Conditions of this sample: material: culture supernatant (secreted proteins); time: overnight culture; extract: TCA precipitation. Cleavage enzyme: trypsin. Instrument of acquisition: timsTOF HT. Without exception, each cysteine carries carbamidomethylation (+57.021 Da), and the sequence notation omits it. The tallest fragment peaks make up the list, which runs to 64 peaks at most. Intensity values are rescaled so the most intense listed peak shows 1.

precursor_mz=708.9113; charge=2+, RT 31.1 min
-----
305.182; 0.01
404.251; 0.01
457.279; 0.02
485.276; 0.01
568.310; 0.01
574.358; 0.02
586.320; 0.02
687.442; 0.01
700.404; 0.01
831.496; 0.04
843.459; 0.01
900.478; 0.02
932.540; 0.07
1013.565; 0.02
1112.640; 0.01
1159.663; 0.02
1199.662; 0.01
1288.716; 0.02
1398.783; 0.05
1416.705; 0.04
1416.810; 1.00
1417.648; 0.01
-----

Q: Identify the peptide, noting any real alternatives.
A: {"KENITGSIGLVSAK": "99%"}

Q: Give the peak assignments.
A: 305.182 is y3, 404.251 is y4, 457.279 is a4, 485.276 is b4, 568.310 is b5-18, 574.358 is y6, 586.320 is b5, 687.442 is y7, 831.496 is y9, 843.459 is b8, 900.478 is b9, 932.540 is y10, 1013.565 is b10, 1112.640 is b11, 1159.663 is y12, 1199.662 is b12, 1288.716 is y13, 1416.810 is p

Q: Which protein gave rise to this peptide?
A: SusC/RagA family TonB-linked outer membrane protein (D1632_13015, A0A3M7L928), residues 50 to 63.